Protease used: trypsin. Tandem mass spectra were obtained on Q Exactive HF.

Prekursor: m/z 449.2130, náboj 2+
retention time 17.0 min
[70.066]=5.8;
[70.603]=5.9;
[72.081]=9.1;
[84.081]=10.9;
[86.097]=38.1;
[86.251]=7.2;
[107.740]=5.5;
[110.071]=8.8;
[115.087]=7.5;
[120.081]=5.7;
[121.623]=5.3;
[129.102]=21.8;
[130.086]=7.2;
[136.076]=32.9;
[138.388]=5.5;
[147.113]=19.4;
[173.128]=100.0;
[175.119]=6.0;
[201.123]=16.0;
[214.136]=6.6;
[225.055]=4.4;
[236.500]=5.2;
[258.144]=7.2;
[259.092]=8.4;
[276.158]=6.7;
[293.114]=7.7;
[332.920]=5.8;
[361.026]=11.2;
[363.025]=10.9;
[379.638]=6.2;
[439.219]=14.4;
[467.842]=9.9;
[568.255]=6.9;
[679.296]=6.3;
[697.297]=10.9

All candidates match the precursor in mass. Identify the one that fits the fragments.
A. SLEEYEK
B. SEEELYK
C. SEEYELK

Final answer: A, SLEEYEK.

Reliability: 99%
Fragment ions: 147.113 -> y1 +K, 276.158 -> y2 +E, 439.219 -> y3 +Y, 568.255 -> y4 +E, 697.297 -> y5 +E, 201.123 -> b2 +SL, 129.102 -> y1-H2O, 130.086 -> y1-NH3, 258.144 -> y2-H2O, 679.296 -> y5-H2O, 173.128 -> a2, 259.092 -> int. EE, 293.114 -> int. EY, 84.081 -> immonium K-NH3, 86.097 -> immonium L/I, 136.076 -> immonium Y